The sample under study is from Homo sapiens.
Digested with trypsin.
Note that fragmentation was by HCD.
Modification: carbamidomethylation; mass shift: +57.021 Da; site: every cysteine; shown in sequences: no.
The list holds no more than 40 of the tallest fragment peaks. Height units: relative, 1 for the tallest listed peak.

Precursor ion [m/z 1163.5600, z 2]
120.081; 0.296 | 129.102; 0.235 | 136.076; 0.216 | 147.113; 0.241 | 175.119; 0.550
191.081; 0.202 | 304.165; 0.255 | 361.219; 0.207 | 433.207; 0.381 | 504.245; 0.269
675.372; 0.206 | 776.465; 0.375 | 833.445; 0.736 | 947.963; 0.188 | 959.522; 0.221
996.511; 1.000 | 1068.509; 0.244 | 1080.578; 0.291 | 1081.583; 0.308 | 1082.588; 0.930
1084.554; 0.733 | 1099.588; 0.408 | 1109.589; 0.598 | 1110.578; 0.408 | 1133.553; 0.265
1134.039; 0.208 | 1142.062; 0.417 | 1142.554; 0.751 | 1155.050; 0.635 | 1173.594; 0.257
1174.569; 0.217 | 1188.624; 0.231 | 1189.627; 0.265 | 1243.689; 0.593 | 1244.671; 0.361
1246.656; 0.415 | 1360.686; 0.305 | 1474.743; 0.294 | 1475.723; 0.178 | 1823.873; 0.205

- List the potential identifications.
  [Carbamyl]-FIEAGQYNNHLYGTSVQSVR - 0.99

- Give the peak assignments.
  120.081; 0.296 [imm(F)] | 129.102; 0.235 [?] | 136.076; 0.216 [imm(Y)] | 147.113; 0.241 [?] | 175.119; 0.550 [y1]
191.081; 0.202 [b1] | 304.165; 0.255 [b2] | 361.219; 0.207 [y3] | 433.207; 0.381 [b3] | 504.245; 0.269 [b4]
675.372; 0.206 [y6] | 776.465; 0.375 [?] | 833.445; 0.736 [y8] | 947.963; 0.188 [?] | 959.522; 0.221 [?]
996.511; 1.000 [y9] | 1068.509; 0.244 [?] | 1080.578; 0.291 [?] | 1081.583; 0.308 [?] | 1082.588; 0.930 [?]
1084.554; 0.733 [?] | 1099.588; 0.408 [?] | 1109.589; 0.598 [y10] | 1110.578; 0.408 [?] | 1133.553; 0.265 [?]
1134.039; 0.208 [?] | 1142.062; 0.417 [?] | 1142.554; 0.751 [?] | 1155.050; 0.635 [parent-NH3²⁺] | 1173.594; 0.257 [?]
1174.569; 0.217 [?] | 1188.624; 0.231 [?] | 1189.627; 0.265 [?] | 1243.689; 0.593 [?] | 1244.671; 0.361 [?]
1246.656; 0.415 [y11] | 1360.686; 0.305 [y12] | 1474.743; 0.294 [y13] | 1475.723; 0.178 [?] | 1823.873; 0.205 [?]

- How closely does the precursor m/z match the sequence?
  Theoretical m/z = 1163.5642, thus error = -3.6 ppm.

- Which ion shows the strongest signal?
  You are looking at y9 at m/z 996.511, which corresponds to the last 9 residues (YGTSVQSVR), charge 1+.